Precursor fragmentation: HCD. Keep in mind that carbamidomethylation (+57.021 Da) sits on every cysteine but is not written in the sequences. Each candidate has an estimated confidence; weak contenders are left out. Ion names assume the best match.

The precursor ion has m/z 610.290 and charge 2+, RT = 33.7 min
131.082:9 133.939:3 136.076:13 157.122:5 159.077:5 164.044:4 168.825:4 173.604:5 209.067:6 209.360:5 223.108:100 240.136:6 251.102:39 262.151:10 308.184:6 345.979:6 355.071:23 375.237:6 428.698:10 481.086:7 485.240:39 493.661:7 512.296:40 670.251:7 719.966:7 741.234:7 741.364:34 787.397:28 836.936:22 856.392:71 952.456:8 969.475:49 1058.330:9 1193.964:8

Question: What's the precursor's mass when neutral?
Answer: Take the m/z, subtract 1.00728, multiply what remains by 2, and you get 1218.565 Da.

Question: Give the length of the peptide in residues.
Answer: 10 residues in total.

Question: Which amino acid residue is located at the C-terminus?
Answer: That is arginine (R).

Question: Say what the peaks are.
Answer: 262.151 [y2+ +SR], 375.237 [y3+ +L], 512.296 [y4+ +H], 741.364 [y6+ +ND], 856.392 [y7+ +D], 428.698 [y7++], 969.475 [y8+ +L], 485.240 [y8++], 251.102 [b2+ +SY], 952.456 [y8-NH3+], 223.108 [a2+], 136.076 [imm. Y]

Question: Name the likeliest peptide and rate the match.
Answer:
* SYLDNDHLSR | 99%